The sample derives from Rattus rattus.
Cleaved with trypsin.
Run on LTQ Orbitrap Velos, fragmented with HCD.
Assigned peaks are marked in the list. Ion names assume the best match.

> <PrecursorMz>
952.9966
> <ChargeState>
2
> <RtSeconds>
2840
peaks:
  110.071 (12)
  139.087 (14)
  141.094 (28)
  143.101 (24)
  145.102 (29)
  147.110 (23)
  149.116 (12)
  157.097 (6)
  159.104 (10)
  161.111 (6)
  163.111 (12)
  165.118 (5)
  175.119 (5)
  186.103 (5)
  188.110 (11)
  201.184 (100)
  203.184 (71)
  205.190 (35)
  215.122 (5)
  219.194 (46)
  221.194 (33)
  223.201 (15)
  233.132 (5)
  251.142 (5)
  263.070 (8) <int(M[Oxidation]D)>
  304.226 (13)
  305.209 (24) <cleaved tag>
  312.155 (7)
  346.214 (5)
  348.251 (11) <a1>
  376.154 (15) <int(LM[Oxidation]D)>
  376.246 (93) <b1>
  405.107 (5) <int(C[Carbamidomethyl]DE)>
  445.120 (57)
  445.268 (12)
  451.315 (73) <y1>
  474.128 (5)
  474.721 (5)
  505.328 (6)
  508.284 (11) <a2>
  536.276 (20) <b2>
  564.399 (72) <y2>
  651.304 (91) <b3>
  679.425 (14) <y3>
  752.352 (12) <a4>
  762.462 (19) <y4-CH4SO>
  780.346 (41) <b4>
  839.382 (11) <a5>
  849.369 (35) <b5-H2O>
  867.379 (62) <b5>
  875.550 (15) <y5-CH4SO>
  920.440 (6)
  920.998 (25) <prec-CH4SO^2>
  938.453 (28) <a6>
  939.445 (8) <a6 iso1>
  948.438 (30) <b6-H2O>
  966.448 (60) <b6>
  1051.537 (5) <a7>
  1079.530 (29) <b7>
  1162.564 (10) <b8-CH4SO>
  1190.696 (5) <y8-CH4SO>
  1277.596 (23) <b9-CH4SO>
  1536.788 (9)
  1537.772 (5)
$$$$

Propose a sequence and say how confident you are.
[iTRAQ8plex]-AC[Carbamidomethyl]DESVLM[Oxidation]DLK[iTRAQ8plex] (confidence 0.99)

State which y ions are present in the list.
y1, y2 and y3.

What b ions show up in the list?
b1, b2, b3, b4, b5, b6 and b7.

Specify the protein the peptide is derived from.
Probable ATP-dependent RNA helicase DDX41 (Ddx41, A6KAR2, Rattus norvegicus), residues 539 to 549; it is shared, with other genes numbering 1.